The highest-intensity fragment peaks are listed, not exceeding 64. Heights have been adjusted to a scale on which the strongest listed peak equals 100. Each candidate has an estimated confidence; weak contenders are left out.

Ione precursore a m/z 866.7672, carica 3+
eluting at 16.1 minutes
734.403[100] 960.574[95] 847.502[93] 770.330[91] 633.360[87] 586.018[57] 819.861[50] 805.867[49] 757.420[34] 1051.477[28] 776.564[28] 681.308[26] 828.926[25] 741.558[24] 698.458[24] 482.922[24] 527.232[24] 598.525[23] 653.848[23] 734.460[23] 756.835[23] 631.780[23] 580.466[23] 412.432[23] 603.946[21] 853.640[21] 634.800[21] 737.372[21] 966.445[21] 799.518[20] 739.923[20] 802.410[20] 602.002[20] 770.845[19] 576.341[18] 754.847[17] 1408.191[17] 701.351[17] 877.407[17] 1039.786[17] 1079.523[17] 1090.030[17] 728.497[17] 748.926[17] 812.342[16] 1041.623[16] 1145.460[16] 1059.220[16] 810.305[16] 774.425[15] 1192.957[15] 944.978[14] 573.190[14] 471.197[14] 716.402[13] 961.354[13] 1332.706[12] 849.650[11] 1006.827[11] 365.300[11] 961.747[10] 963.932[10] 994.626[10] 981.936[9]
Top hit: MFTGNEEKNPFDEVIITGLGSATK (confidence 90%)
Bonds covered: 7 of 23
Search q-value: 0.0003
Protein: DNA/RNA-binding protein Alba 3, putative (ALBA3, A0A0Y9YAR9)
Location: 34-57
Neutral mass: 2597.280 Da
Residues the ladder does not order: M1-N9, P10-E13, L19-K24
Annotation: {"y6": 576.341, "y7": 633.360, "int(PFDEVI)": 701.351, "y8-H2O": 716.402, "y8": 734.403, "b13(2+)": 770.330, "y15(2+)": 774.425, "b14(2+)": 819.861, "y9": 847.502, "y10": 960.574, "y11-H2O": 1041.623, "b9": 1051.477}

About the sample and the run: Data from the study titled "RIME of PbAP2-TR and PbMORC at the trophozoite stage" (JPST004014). Source organism: Plasmodium berghei. The sample: material: parasites from infected mouse whole blood; time: 12 h post infection (trophozoite stage); extract: anti-GFP chromatin immunoprecipitation (RIME). The digesting enzyme was trypsin.